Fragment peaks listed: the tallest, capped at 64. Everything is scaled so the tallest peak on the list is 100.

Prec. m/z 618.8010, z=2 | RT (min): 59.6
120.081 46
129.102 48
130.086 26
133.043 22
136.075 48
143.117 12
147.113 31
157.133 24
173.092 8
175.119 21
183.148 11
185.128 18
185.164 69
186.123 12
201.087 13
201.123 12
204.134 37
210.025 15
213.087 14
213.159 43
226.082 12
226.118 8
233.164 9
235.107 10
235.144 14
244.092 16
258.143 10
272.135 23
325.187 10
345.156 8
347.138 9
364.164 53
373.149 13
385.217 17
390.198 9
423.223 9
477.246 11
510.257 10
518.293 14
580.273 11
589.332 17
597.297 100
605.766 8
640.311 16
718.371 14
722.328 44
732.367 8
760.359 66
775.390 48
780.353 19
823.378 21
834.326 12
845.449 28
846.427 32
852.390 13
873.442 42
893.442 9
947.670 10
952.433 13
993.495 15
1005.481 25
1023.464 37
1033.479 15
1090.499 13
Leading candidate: RDIPDYLC[Carbamidomethyl]GK
Confidence in the match: 0.90
Mods: carbamidomethylation on C8
Formula: C53H85N15O17S
Calculated monoisotopic mass: 1235.5969 Da
Precursor error: -7.6 ppm
Bonds covered: 7 of 9
Precursor neutral mass: 1235.587 Da
Peak annotations:
120.081 46 none
129.102 48 y1-H2O
130.086 26 y1-NH3
133.043 22 Imm-C(cam)
136.075 48 Imm-Y
143.117 12 none
147.113 31 y1
157.133 24 none
173.092 8 none
175.119 21 none
183.148 11 none
185.128 18 none
185.164 69 none
186.123 12 y2-H2O
201.087 13 none
201.123 12 none
204.134 37 y2
210.025 15 none
213.087 14 none
213.159 43 none
226.082 12 none
226.118 8 none
233.164 9 none
235.107 10 none
235.144 14 none
244.092 16 none
258.143 10 none
272.135 23 b2
325.187 10 none
345.156 8 none
347.138 9 y3-NH3
364.164 53 y3
373.149 13 none
385.217 17 b3
390.198 9 none
423.223 9 none
477.246 11 y4
510.257 10 none
518.293 14 none
580.273 11 b5-NH3
589.332 17 none
597.297 100 b5
605.766 8 none
640.311 16 y5
718.371 14 none
722.328 44 none
732.367 8 a6
760.359 66 b6
775.390 48 none
780.353 19 none
823.378 21 none
834.326 12 none
845.449 28 a7
846.427 32 none
852.390 13 y7
873.442 42 b7
893.442 9 none
947.670 10 none
952.433 13 none
993.495 15 none
1005.481 25 a8
1023.464 37 none
1033.479 15 b8
1090.499 13 b9

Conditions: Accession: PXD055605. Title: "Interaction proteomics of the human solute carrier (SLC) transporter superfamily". The sample was prepared from Homo sapiens. Sample details: strain: HEK 293 Jump In T-REx; material: cells; genotype: overexpression of strep-HA-tagged SLC15A3; treatment: doxycycline induction; dose: 1 µg/mL doxycycline; time: 24 h induction; medium: high-glucose DMEM with 10% FBS; extract: StrepTactin affinity purification. Proteins were digested with trypsin. The mass spectrometer used was Q Exactive, with HCD as the fragmentation method.